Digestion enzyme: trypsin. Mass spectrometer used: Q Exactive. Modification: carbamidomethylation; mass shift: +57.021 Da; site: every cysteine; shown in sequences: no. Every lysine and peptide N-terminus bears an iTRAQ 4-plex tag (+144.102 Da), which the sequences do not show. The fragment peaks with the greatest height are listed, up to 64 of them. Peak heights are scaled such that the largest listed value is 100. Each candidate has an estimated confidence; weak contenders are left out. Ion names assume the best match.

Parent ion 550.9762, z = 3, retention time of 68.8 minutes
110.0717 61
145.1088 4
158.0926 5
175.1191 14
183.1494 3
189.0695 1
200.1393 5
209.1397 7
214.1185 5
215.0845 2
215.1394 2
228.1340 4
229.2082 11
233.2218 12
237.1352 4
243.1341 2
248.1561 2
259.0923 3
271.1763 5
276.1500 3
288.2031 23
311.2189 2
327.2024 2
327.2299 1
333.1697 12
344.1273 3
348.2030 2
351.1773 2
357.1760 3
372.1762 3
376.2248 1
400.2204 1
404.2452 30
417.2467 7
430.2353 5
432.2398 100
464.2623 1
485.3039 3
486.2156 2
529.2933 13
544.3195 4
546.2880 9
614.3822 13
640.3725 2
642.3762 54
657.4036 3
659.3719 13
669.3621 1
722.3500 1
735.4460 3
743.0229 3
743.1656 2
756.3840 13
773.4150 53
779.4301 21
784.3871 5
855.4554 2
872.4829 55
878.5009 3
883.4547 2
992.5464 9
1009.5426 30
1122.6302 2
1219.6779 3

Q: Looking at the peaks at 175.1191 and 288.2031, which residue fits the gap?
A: A gap of 113.0840 fits leucine or isoleucine (L/I), residue mass 113.0841.

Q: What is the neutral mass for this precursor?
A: From (m/z − 1.00728) × 3 we get 1649.907 Da.

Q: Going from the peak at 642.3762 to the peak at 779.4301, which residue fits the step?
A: A residue mass of 137.0589, that of histidine (H), matches the observed gap of 137.0539.

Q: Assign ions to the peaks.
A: y1 +R 175.1191 | y2 +I 288.2031 | y3 +E 417.2467 | y4 +E 546.2880 | y5 +I 659.3719 | y6 +N 773.4150 | y7 +V 872.4829 | y8 +H 1009.5426 | y9 +I 1122.6302 | y10 +P 1219.6779 | b1 +M 276.1500 | b2 +G 333.1697 | b3 +V 432.2398 | b4 +P 529.2933 | b5 +I 642.3762 | b6 +H 779.4301 | b7 +V 878.5009 | b8 +N 992.5464 | y1-NH3 158.0926 | y2-NH3 271.1763 | y3-NH3 400.2204 | y6-NH3 756.3840 | y7-NH3 855.4554 | a1 248.1561 | a3 404.2452 | a5 614.3822 | NI-CO internal 200.1393 | HV-CO internal 209.1397 | VN internal 214.1185 | IE-CO internal 215.1394 | NI internal 228.1340 | HV internal 237.1352 | IE internal 243.1341 | EE internal 259.0923 | VNI internal 327.2024 | PIH internal 348.2030 | HVN internal 351.1773 | NIE internal 357.1760 | IEE internal 372.1762 | IHVN internal 464.2623 | NIEE internal 486.2156 | immonium H 110.0717 | whole tag 145.1088

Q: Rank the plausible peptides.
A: MGVPIHVNIEEIR (confidence 99%)

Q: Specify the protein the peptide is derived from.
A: Small ribosomal subunit protein uS3 (rpsC, Q5F5T3), residues 95 to 107.